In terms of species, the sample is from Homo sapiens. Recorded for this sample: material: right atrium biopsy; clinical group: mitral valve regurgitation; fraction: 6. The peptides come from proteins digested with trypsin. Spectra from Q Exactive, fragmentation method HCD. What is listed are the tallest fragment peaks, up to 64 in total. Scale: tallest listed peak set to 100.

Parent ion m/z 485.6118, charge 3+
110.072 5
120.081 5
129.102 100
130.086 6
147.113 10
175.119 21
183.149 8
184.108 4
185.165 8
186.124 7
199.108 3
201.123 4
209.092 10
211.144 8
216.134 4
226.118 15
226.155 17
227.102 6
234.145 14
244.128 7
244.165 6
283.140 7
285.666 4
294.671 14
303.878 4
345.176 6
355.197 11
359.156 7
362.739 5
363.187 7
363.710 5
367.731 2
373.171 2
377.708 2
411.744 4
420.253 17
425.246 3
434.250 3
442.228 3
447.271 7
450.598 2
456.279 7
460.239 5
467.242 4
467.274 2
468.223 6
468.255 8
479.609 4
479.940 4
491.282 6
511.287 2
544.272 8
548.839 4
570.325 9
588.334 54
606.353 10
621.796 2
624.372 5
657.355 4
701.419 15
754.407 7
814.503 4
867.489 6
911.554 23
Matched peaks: y1 = 147.113; y2 = 234.145; y3 = 363.187; y4 = 491.282; y5 = 588.334; y5++ = 294.671; y6 = 701.419; y7 = 814.503; y8 = 911.554; y8++ = 456.279; y10++ = 548.839; y11++ = 606.353; y12+++ = 447.271; b2 = 244.128; b3 = 359.156; b5 = 544.272; b7 = 754.407; b7++ = 377.708; b8 = 867.489; b8++ = 434.250; y1-H2O = 129.102; y1-NH3 = 130.086; y3-H2O = 345.176; y5-H2O = 570.325; y5-H2O++ = 285.666; b2-H2O = 226.118; b2-NH3 = 227.102; b8-H2O++ = 425.246; a2 = 216.134; parent-H2O+++ = 479.609; parent-NH3+++ = 479.940; int(PL-CO) = 183.149; int(GK) = 186.124; int(PL) = 211.144; int(KP) = 226.155; int(PKE) = 355.197; int(PKES) = 442.228
Peptide: DKDGKPLLPKESK
Posterior probability: 99%
Elemental formula: C64H111N17O21 | Mass error: -0.3 ppm | Explained intensity: 74% | Cleavages seen: 11 of 12 | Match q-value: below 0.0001 | Source protein: Calpastatin (CAST, P20810) | Position in protein: 488-500 | Measured neutral mass: 1453.814 Da | Stretches of unproven order: G4-K5